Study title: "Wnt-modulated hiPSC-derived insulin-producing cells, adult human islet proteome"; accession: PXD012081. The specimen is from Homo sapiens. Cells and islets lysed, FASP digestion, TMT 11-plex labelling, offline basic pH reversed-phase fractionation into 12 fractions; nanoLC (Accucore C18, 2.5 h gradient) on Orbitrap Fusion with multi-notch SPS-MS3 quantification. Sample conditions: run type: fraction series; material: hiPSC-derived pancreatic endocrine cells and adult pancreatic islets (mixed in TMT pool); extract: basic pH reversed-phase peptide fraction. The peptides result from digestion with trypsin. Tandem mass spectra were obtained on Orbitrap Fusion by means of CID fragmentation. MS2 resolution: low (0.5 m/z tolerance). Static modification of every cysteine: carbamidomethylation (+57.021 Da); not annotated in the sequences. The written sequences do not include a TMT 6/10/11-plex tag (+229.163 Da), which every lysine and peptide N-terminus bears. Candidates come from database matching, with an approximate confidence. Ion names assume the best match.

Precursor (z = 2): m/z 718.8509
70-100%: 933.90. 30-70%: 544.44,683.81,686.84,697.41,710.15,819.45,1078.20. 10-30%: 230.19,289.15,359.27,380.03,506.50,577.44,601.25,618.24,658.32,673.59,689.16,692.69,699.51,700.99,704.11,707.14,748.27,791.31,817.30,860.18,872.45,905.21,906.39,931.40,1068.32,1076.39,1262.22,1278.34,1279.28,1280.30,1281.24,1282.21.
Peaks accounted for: y4 = 618.24, y5 = 689.16, y7 = 860.18, y8 = 931.40, y9 = 1078.20, b1 = 359.27, b3 = 577.44, b5 = 748.27, b6 = 819.45, b8 = 1076.39, y4-NH3 = 601.25, p-H2O++ = 710.15
Top hit: EFAGNAPCWR, 0.99
Modified residues: only the fixed ones
Precursor mass error: +0.2 ppm
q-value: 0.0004
Source protein: von Willebrand factor A domain-containing protein 2 (VWA2, Q5GFL6)
Position in protein: 252-261
Measured neutral mass: 1435.687 Da
Order taken from the database: G4-N5, P7-C8, W9-R10